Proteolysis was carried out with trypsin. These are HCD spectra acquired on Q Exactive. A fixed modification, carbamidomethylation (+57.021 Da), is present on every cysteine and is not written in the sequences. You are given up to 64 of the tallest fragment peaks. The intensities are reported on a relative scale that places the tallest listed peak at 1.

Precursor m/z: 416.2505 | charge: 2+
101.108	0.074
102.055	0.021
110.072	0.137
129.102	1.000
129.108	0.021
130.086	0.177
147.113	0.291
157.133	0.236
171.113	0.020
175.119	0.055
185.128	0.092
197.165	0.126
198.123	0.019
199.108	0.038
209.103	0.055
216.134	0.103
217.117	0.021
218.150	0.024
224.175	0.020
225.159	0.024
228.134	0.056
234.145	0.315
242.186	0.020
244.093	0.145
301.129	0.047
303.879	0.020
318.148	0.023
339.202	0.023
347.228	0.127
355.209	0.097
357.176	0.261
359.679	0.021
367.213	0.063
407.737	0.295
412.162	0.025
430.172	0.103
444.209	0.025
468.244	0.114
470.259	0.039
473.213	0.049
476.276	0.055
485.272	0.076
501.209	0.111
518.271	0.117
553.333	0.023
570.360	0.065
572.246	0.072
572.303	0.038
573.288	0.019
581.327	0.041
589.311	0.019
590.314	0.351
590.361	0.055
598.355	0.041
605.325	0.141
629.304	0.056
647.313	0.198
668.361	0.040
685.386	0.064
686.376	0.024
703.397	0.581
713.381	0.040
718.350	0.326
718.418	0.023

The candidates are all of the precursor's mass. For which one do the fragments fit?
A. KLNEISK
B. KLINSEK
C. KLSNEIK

Answer A: KLNEISK. The number of matched b and y ions is 10 for A, 5 for B and 6 for C.

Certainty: strong, 95%
Fragment ions: [(101.108, "a1"), (102.055, "imm. E"), (129.102, "y1-H2O"), (130.086, "y1-NH3"), (147.113, "y1"), (216.134, "y2-H2O"), (217.117, "y2-NH3"), (224.175, "b2-H2O"), (225.159, "b2-NH3"), (228.134, "internal-LN"), (234.145, "y2"), (242.186, "b2"), (244.093, "internal-NE"), (339.202, "b3-NH3"), (347.228, "y3"), (357.176, "internal-LNE"), (407.737, "precursor-NH3++"), (444.209, "internal-NEIS"), (468.244, "b4-NH3"), (470.259, "internal-LNEI"), (476.276, "y4"), (485.272, "b4"), (570.360, "a5"), (572.303, "y5-H2O"), (573.288, "y5-NH3"), (581.327, "b5-NH3"), (590.314, "y5"), (598.355, "b5"), (668.361, "b6-NH3"), (685.386, "b6"), (686.376, "y6-NH3"), (703.397, "y6")]
Looks chimeric with: LAEYHAK, charge 2, m/z 416.22; its peaks: b2 185.128, y2 218.150, y3 355.209, y4 518.271, y5 647.313, y6 718.350